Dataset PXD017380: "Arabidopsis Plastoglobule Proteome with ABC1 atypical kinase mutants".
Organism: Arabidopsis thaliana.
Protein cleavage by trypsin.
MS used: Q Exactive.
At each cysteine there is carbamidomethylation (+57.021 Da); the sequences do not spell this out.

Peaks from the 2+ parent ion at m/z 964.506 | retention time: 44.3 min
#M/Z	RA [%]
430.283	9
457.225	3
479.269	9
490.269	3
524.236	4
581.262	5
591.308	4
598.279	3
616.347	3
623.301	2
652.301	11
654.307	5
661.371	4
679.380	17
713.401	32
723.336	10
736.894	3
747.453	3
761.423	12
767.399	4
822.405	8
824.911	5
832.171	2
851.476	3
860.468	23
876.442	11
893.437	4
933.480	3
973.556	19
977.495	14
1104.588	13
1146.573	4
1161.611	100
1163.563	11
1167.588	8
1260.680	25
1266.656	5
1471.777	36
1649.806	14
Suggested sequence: LLDDPNVGMLFPADAIAR
Probability: 0.65
Lower-ranked matches: LLDDPNVGMIFPADAIAR 0.30
Explained peaks for the leading candidate: 430.283 -> y4; 457.225 -> b4; 616.347 -> y6; 713.401 -> y7; 767.399 -> b7; 860.468 -> y8; 973.556 -> y9; 1104.588 -> y10; 1161.611 -> y11; 1260.680 -> y12; 1471.777 -> y14